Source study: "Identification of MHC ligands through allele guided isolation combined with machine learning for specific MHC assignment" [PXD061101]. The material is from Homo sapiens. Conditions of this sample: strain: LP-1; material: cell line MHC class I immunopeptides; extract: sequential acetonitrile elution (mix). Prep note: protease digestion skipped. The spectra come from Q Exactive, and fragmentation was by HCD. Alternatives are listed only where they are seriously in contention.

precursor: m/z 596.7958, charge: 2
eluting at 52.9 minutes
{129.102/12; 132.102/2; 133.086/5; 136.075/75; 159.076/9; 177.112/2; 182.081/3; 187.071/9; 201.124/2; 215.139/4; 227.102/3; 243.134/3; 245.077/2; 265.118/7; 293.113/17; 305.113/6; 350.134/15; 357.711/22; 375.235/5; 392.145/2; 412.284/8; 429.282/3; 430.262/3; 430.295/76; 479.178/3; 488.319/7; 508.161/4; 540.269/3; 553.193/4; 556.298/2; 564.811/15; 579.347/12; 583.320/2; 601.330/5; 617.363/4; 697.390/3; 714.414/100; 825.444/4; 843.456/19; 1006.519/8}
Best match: DAYEPEISRL, probability 99%
Formula: C52H81N13O19; Precursor mass error: -0.1 ppm; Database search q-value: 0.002; Protein match: Signal peptidase complex subunit 2 (SPCS2, Q15005); Residues: 206-215; Species: Homo sapiens; Precursor neutral mass: 1191.577 Da
Peak labels: 132.102: y1, 136.075: imm(Y), 159.076: a2, 187.071: b2, 201.124: int(IS), 215.139: int(EI-CO), 227.102: int(EP), 243.134: int(EI), 265.118: int(YE-CO), 293.113: int(YE), 350.134: b3, 357.711: y6²⁺, 375.235: y3, 479.178: b4, 488.319: y4, 583.320: int(PEISR), 617.363: y5, 697.390: y6-NH3, 714.414: y6, 825.444: y7-H2O, 843.456: y7, 1006.519: y8